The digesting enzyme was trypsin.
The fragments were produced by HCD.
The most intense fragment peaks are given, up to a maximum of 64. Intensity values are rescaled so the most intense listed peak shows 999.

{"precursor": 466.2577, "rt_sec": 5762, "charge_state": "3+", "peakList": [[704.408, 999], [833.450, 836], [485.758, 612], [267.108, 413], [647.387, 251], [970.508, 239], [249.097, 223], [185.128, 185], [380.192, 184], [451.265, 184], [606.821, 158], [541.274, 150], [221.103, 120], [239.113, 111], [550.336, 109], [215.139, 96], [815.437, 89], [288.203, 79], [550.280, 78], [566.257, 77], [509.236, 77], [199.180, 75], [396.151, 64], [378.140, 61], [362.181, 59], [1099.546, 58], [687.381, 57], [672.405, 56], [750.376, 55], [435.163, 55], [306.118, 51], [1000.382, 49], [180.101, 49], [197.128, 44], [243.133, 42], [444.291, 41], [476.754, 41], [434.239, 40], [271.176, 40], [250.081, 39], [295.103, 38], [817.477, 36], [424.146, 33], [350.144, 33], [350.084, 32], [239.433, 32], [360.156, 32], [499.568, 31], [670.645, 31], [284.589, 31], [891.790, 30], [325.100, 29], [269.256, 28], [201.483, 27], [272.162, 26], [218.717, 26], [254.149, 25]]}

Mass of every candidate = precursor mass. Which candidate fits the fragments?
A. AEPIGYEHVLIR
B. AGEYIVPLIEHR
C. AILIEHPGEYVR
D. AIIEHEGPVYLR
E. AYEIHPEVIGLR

The answer is D. Ion types: b and y; matched: 1 for A, 0 for B, 4 for C, 13 for D and 1 for E.

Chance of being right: 99%
Interpreted peaks:
185.128: b2
197.128: int. PV
215.139: int. IE-CO
239.113: int. EH-CO
243.133: int. IE
249.097: int. EH-H2O
254.149: int. GPV
267.108: int. EH
271.176: y2-NH3
288.203: y2
362.181: int. IEH-H2O
378.140: int. EHE-H2O
380.192: int. IEH
396.151: int. EHE
434.239: y3-NH3
451.265: y3
476.754: y8-H2O^2+
485.758: y8^2+
509.236: int. IEHE
541.274: y9-H2O^2+
550.280: y9^2+
550.336: y4
606.821: y10^2+
647.387: y5
687.381: y6-NH3
704.408: y6
750.376: b7
815.437: y7-H2O
833.450: y7
970.508: y8
1099.546: y9